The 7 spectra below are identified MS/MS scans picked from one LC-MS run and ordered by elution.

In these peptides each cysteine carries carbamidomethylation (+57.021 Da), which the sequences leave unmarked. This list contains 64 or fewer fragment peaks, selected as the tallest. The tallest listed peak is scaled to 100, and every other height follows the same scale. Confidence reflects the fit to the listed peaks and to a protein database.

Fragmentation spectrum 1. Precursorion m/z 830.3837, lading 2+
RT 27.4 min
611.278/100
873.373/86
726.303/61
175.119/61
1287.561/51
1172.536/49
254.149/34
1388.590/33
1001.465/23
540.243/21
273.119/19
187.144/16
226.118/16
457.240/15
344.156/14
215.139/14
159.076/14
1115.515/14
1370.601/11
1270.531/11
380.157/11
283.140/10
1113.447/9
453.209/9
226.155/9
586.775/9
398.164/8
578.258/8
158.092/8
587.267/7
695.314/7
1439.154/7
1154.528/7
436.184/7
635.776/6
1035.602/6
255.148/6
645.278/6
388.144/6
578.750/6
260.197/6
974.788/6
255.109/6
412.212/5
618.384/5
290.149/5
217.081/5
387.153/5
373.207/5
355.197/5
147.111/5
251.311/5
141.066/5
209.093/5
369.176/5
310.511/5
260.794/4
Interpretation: GTLTN[+0.9840]GNKFDASYDR (prob. 99%)
From protein: peptidylprolyl isomerase (MMYC01_207923, A0A175VSD8); Location: 35-49; Residues whose order the peaks leave open: G1-T2
Explained peaks:
611.278/100 [y5]
873.373/86 [y7]
726.303/61 [y6]
175.119/61 [y1]
1287.561/51 [y11]
1172.536/49 [y10]
254.149/34 [b3-H2O]
1388.590/33 [y12]
1001.465/23 [y8]
540.243/21 [y4]
273.119/19 [y2-NH3]
187.144/16 [internal-TL-CO]
226.118/16 [unknown]
457.240/15 [unknown]
344.156/14 [unknown]
215.139/14 [internal-TL]
159.076/14 [b2]
1115.515/14 [y9]
1370.601/11 [b13]
1270.531/11 [y11-NH3]
380.157/11 [unknown]
283.140/10 [unknown]
1113.447/9 [unknown]
453.209/9 [y3]
226.155/9 [unknown]
586.775/9 [y10^2]
398.164/8 [unknown]
578.258/8 [y10-NH3^2]
158.092/8 [y1-NH3]
587.267/7 [unknown]
695.314/7 [unknown]
1439.154/7 [unknown]
1154.528/7 [y10-H2O]
436.184/7 [y3-NH3]
635.776/6 [y11-NH3^2]
1035.602/6 [unknown]
255.148/6 [unknown]
645.278/6 [unknown]
388.144/6 [internal-TN[+0.9840]GN]
578.750/6 [unknown]
260.197/6 [unknown]
974.788/6 [unknown]
255.109/6 [unknown]
412.212/5 [unknown]
618.384/5 [unknown]
290.149/5 [y2]
217.081/5 [internal-TN[+0.9840]]
387.153/5 [unknown]
373.207/5 [b4]
355.197/5 [b4-H2O]
147.111/5 [unknown]
251.311/5 [unknown]
141.066/5 [b2-H2O]
209.093/5 [unknown]
369.176/5 [unknown]
310.511/5 [unknown]
260.794/4 [unknown]

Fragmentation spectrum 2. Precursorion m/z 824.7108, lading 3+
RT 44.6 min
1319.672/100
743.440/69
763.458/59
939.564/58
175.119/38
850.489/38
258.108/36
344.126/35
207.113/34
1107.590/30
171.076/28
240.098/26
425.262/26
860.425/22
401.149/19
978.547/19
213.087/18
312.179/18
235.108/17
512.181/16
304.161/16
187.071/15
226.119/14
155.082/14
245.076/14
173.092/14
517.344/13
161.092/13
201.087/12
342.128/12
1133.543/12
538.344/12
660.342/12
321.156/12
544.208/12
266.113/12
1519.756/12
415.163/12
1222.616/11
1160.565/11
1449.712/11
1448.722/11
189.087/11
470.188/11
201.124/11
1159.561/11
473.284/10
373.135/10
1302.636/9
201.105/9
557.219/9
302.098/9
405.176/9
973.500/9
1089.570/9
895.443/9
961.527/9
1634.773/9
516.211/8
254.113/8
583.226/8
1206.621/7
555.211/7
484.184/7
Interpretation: STSFEGPMDAEPDEQSPQILHR picked at isotope +1 (prob. 99%)
From protein: Globin-sensor domain-containing protein (MMYC01_206306, A0A175VX62); Location: 78-99; Residues whose order the peaks leave open: S1-T2, S3-M8, P17-Q18
Explained peaks:
1319.672/100 [y11]
743.440/69 [unknown]
763.458/59 [y6]
939.564/58 [unknown]
175.119/38 [y1]
850.489/38 [y7]
258.108/36 [b3-H2O]
344.126/35 [internal-PMD]
207.113/34 [internal-SF-CO]
1107.590/30 [y9]
171.076/28 [b2-H2O]
240.098/26 [unknown]
425.262/26 [y3]
860.425/22 [unknown]
401.149/19 [internal-GPMD]
978.547/19 [y8]
213.087/18 [internal-PD]
312.179/18 [y2]
235.108/17 [internal-SF]
512.181/16 [unknown]
304.161/16 [unknown]
187.071/15 [internal-EG]
226.119/14 [internal-PQ]
155.082/14 [internal-GP]
245.076/14 [internal-DE]
173.092/14 [internal-AE-CO]
517.344/13 [unknown]
161.092/13 [a2]
201.087/12 [internal-AE]
342.128/12 [internal-EPD]
1133.543/12 [unknown]
538.344/12 [y4]
660.342/12 [y11^2]
321.156/12 [unknown]
544.208/12 [internal-PMDAE]
266.113/12 [unknown]
1519.756/12 [y13]
415.163/12 [internal-EGPM]
1222.616/11 [y10]
1160.565/11 [unknown]
1449.712/11 [unknown]
1448.722/11 [y12]
189.087/11 [b2]
470.188/11 [internal-PDEQ]
201.124/11 [unknown]
1159.561/11 [unknown]
473.284/10 [unknown]
373.135/10 [internal-DEQ]
1302.636/9 [y11-NH3]
201.105/9 [unknown]
557.219/9 [internal-PDEQS]
302.098/9 [unknown]
405.176/9 [b4-H2O]
973.500/9 [unknown]
1089.570/9 [y9-H2O]
895.443/9 [unknown]
961.527/9 [y8-NH3]
1634.773/9 [y14]
516.211/8 [unknown]
254.113/8 [unknown]
583.226/8 [unknown]
1206.621/7 [unknown]
555.211/7 [unknown]
484.184/7 [unknown]

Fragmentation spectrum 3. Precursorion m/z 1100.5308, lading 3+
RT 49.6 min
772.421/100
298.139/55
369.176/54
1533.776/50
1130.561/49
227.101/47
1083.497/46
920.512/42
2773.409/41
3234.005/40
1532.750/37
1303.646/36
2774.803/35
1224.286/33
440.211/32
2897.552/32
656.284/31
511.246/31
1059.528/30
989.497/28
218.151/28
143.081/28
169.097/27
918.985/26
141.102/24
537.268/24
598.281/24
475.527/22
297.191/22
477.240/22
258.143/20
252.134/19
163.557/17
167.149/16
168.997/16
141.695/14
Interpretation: AAEPAPEAAAAAATTEEAAATETAAASEPAKEEAK picked at isotope +2 (prob. 90%)
From protein: PH domain-containing protein (MMYC01_201782, A0A175VVQ1); Location: 245-279; Residues whose order the peaks leave open: E3-P4, E7-A20, T21-A24, A26-E28, P29-E33, A34-K35
Explained peaks:
772.421/100 [y7]
298.139/55 [internal-AEP]
369.176/54 [b4]
1533.776/50 [unknown]
1130.561/49 [y11]
227.101/47 [unknown]
1083.497/46 [unknown]
920.512/42 [unknown]
2773.409/41 [unknown]
3234.005/40 [unknown]
1532.750/37 [y15]
1303.646/36 [unknown]
2774.803/35 [unknown]
1224.286/33 [unknown]
440.211/32 [b5]
2897.552/32 [unknown]
656.284/31 [unknown]
511.246/31 [internal-PEAAAA]
1059.528/30 [y10]
989.497/28 [unknown]
218.151/28 [y2]
143.081/28 [b2]
169.097/27 [unknown]
918.985/26 [unknown]
141.102/24 [unknown]
537.268/24 [b6]
598.281/24 [unknown]
475.527/22 [unknown]
297.191/22 [internal-PAK]
477.240/22 [unknown]
258.143/20 [unknown]
252.134/19 [unknown]
163.557/17 [unknown]
167.149/16 [unknown]
168.997/16 [unknown]
141.695/14 [unknown]

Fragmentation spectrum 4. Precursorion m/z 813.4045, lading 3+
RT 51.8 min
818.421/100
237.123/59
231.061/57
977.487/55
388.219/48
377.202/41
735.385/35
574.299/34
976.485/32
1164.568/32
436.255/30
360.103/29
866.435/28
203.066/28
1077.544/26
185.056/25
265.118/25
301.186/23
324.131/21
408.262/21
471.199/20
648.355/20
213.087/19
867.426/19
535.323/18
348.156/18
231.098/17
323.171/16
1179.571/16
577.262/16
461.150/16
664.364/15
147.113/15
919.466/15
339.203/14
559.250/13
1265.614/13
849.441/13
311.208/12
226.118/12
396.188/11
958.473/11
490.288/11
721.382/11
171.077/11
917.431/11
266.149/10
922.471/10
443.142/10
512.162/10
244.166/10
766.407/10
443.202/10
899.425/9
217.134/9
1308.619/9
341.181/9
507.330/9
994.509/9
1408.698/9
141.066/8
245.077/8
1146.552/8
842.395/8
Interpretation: TYTAGTPPAGLVEGGAQMSGTITEK picked at isotope +1 (prob. 90%)
From protein: 30 kDa heat shock protein (MMYC01_201036, A0A175WDG0); Location: 96-120; Residues whose order the peaks leave open: T1-Y2, T3-G10, L11-V12, G14-Q17, G20-T21, T23-E24
Explained peaks:
818.421/100 [unknown]
237.123/59 [a2]
231.061/57 [unknown]
977.487/55 [y9-H2O isotope]
388.219/48 [unknown]
377.202/41 [y3]
735.385/35 [y7]
574.299/34 [y5-NH3]
976.485/32 [y9-H2O]
1164.568/32 [unknown]
436.255/30 [internal-PPAGL]
360.103/29 [unknown]
866.435/28 [y8]
203.066/28 [unknown]
1077.544/26 [unknown]
185.056/25 [unknown]
265.118/25 [b2]
301.186/23 [unknown]
324.131/21 [unknown]
408.262/21 [unknown]
471.199/20 [unknown]
648.355/20 [y6]
213.087/19 [unknown]
867.426/19 [unknown]
535.323/18 [internal-PPAGLV]
348.156/18 [b3-H2O]
231.098/17 [unknown]
323.171/16 [internal-PPAG]
1179.571/16 [y12]
577.262/16 [b6-H2O]
461.150/16 [unknown]
664.364/15 [unknown]
147.113/15 [y1]
919.466/15 [unknown]
339.203/14 [internal-PAGL]
559.250/13 [unknown]
1265.614/13 [unknown]
849.441/13 [unknown]
311.208/12 [unknown]
226.118/12 [internal-PAG]
396.188/11 [unknown]
958.473/11 [unknown]
490.288/11 [y4]
721.382/11 [unknown]
171.077/11 [unknown]
917.431/11 [b10]
266.149/10 [internal-PPA]
922.471/10 [unknown]
443.142/10 [unknown]
512.162/10 [unknown]
244.166/10 [unknown]
766.407/10 [unknown]
443.202/10 [unknown]
899.425/9 [b10-H2O]
217.134/9 [unknown]
1308.619/9 [y13]
341.181/9 [unknown]
507.330/9 [unknown]
994.509/9 [unknown]
1408.698/9 [unknown]
141.066/8 [unknown]
245.077/8 [unknown]
1146.552/8 [unknown]
842.395/8 [b9-H2O]

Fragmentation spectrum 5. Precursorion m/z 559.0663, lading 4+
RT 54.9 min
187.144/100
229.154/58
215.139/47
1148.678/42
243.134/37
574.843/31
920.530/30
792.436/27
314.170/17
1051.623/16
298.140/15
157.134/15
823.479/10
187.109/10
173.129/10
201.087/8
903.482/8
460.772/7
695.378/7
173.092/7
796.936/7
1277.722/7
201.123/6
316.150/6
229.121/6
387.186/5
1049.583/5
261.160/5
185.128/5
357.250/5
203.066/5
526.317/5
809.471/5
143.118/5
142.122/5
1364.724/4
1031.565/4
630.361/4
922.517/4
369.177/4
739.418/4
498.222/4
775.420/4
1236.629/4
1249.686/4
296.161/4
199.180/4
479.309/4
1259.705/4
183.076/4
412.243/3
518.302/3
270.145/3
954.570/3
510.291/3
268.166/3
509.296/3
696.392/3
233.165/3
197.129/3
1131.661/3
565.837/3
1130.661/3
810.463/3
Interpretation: TLLEAIDSIEPPKRPTDKPL (prob. 90%)
From protein: Elongation factor 1-alpha (A0A6B9ESN0); Location: 181-200; Cleavage: one end was not made by the enzyme; Residues whose order the peaks leave open: T1-L2, L3-I6, S8-I9, K13-D17, P19-L20
Explained peaks:
187.144/100 [a2]
229.154/58 [y2]
215.139/47 [b2]
1148.678/42 [y10]
243.134/37 [internal-LE]
574.843/31 [y10^2]
920.530/30 [unknown]
792.436/27 [unknown]
314.170/17 [internal-LEA]
1051.623/16 [y9]
298.140/15 [internal-IDS-H2O]
157.134/15 [internal-AI-CO]
823.479/10 [unknown]
187.109/10 [unknown]
173.129/10 [internal-SI-CO]
201.087/8 [internal-EA]
903.482/8 [unknown]
460.772/7 [unknown]
695.378/7 [b13-H2O^2]
173.092/7 [internal-EA-CO]
796.936/7 [y14^2]
1277.722/7 [y11]
201.123/6 [internal-SI]
316.150/6 [internal-IDS]
229.121/6 [unknown]
387.186/5 [internal-AIDS]
1049.583/5 [unknown]
261.160/5 [unknown]
185.128/5 [internal-AI]
357.250/5 [y3]
203.066/5 [internal-DS]
526.317/5 [y9^2]
809.471/5 [unknown]
143.118/5 [unknown]
142.122/5 [unknown]
1364.724/4 [unknown]
1031.565/4 [unknown]
630.361/4 [y11-H2O^2]
922.517/4 [unknown]
369.177/4 [unknown]
739.418/4 [y13^2]
498.222/4 [unknown]
775.420/4 [unknown]
1236.629/4 [unknown]
1249.686/4 [unknown]
296.161/4 [internal-LEA-H2O]
199.180/4 [unknown]
479.309/4 [internal-PPKR]
1259.705/4 [y11-H2O]
183.076/4 [internal-EA-H2O]
412.243/3 [unknown]
518.302/3 [unknown]
270.145/3 [unknown]
954.570/3 [y8]
510.291/3 [b5-H2O]
268.166/3 [unknown]
509.296/3 [unknown]
696.392/3 [unknown]
233.165/3 [unknown]
197.129/3 [b2-H2O]
1131.661/3 [y10-NH3]
565.837/3 [y10-H2O^2]
1130.661/3 [y10-H2O]
810.463/3 [unknown]

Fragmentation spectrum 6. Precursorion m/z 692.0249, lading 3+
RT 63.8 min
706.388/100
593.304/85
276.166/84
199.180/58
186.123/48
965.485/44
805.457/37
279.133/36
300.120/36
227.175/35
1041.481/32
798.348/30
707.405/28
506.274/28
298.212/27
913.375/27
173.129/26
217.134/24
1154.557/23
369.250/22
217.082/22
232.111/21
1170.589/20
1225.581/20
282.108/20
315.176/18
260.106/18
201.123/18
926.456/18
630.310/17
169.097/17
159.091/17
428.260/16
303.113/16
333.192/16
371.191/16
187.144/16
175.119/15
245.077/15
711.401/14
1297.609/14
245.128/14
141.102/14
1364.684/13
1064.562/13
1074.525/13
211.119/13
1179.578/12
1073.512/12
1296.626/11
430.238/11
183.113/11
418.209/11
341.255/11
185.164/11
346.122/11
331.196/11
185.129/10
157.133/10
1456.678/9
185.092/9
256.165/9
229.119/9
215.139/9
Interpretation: IIAAIDNPSDVCVISARPY (prob. 99%)
From protein: Small ribosomal subunit protein uS2 (RPS0, A0A175VMU3); Location: 73-91; Cleavage: one end was not made by the enzyme; Residues whose order the peaks leave open: I5-N7, P8-S9, A16-R17, P18-Y19
Explained peaks:
706.388/100 [y6]
593.304/85 [y5]
276.166/84 [unknown]
199.180/58 [a2]
186.123/48 [unknown]
965.485/44 [y8]
805.457/37 [y7]
279.133/36 [y2]
300.120/36 [internal-PSD]
227.175/35 [b2]
1041.481/32 [unknown]
798.348/30 [unknown]
707.405/28 [unknown]
506.274/28 [y4]
298.212/27 [b3]
913.375/27 [unknown]
173.129/26 [unknown]
217.134/24 [unknown]
1154.557/23 [unknown]
369.250/22 [b4]
217.082/22 [unknown]
232.111/21 [unknown]
1170.589/20 [unknown]
1225.581/20 [unknown]
282.108/20 [internal-PSD-H2O]
315.176/18 [internal-SAR]
260.106/18 [unknown]
201.123/18 [unknown]
926.456/18 [unknown]
630.310/17 [unknown]
169.097/17 [unknown]
159.091/17 [unknown]
428.260/16 [internal-ISAR]
303.113/16 [unknown]
333.192/16 [unknown]
371.191/16 [internal-AAID]
187.144/16 [unknown]
175.119/15 [unknown]
245.077/15 [unknown]
711.401/14 [b7]
1297.609/14 [unknown]
245.128/14 [y4-NH3^2]
141.102/14 [unknown]
1364.684/13 [unknown]
1064.562/13 [y9]
1074.525/13 [unknown]
211.119/13 [unknown]
1179.578/12 [y10]
1073.512/12 [unknown]
1296.626/11 [unknown]
430.238/11 [unknown]
183.113/11 [unknown]
418.209/11 [y3-NH3]
341.255/11 [a4]
185.164/11 [unknown]
346.122/11 [unknown]
331.196/11 [unknown]
185.129/10 [unknown]
157.133/10 [unknown]
1456.678/9 [unknown]
185.092/9 [unknown]
256.165/9 [internal-IAA]
229.119/9 [unknown]
215.139/9 [unknown]

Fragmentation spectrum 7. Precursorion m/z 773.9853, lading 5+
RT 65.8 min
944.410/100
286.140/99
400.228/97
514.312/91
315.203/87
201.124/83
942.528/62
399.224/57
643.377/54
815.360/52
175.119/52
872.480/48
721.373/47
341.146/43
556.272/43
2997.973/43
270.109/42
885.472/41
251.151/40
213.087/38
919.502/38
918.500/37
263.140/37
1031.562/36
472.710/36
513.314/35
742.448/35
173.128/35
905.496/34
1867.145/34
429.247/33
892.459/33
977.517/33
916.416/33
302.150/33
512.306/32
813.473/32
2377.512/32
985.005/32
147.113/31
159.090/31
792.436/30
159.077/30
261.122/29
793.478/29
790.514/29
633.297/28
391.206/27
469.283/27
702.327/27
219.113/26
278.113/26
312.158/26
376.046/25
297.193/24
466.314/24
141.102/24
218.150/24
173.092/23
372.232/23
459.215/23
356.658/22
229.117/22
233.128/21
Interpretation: HIASYENEFATLPGDASKPYTVYGPDVAEVTLNPAK picked at isotope +1 (prob. 90%)
From protein: Elongation factor 1-beta (MMYC01_202552, A0A175W804); Location: 59-94; Residues whose order the peaks leave open: H1-I2, A3-N7, F9-V27, A28-E29, T31-L32
Explained peaks:
944.410/100 [b8]
286.140/99 [internal-DVA]
400.228/97 [unknown]
514.312/91 [unknown]
315.203/87 [y3]
201.124/83 [y2-NH3]
942.528/62 [y9]
399.224/57 [internal-VAEV]
643.377/54 [y6]
815.360/52 [b7]
175.119/52 [unknown]
872.480/48 [unknown]
721.373/47 [unknown]
341.146/43 [internal-PGDA]
556.272/43 [internal-PGDASK]
2997.973/43 [unknown]
270.109/42 [internal-PGD]
885.472/41 [unknown]
251.151/40 [b2]
213.087/38 [unknown]
919.502/38 [unknown]
918.500/37 [unknown]
263.140/37 [unknown]
1031.562/36 [unknown]
472.710/36 [b8^2]
513.314/35 [unknown]
742.448/35 [y7]
173.128/35 [unknown]
905.496/34 [unknown]
1867.145/34 [unknown]
429.247/33 [y4]
892.459/33 [unknown]
977.517/33 [unknown]
916.416/33 [a8]
302.150/33 [unknown]
512.306/32 [unknown]
813.473/32 [unknown]
2377.512/32 [unknown]
985.005/32 [unknown]
147.113/31 [y1]
159.090/31 [unknown]
792.436/30 [unknown]
159.077/30 [unknown]
261.122/29 [unknown]
793.478/29 [unknown]
790.514/29 [unknown]
633.297/28 [unknown]
391.206/27 [b4-H2O]
469.283/27 [unknown]
702.327/27 [unknown]
219.113/26 [unknown]
278.113/26 [unknown]
312.158/26 [internal-PDV]
376.046/25 [unknown]
297.193/24 [y3-H2O]
466.314/24 [unknown]
141.102/24 [unknown]
218.150/24 [y2]
173.092/23 [unknown]
372.232/23 [unknown]
459.215/23 [unknown]
356.658/22 [unknown]
229.117/22 [unknown]
233.128/21 [unknown]

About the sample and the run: The sample analysed here came from Madurella mycetomatis. Experimental condition: strain: MM55; material: mycelia; treatment: iron limitation; time: 7 days; medium: iron-deplete yeast nitrogen base with glucose and glutamine, pH 6.5; extract: SDS lysate, FASP tryptic digest. The digest was prepared with trypsin. The peptide ions were fragmented by HCD; the mass spectrometer was Q Exactive.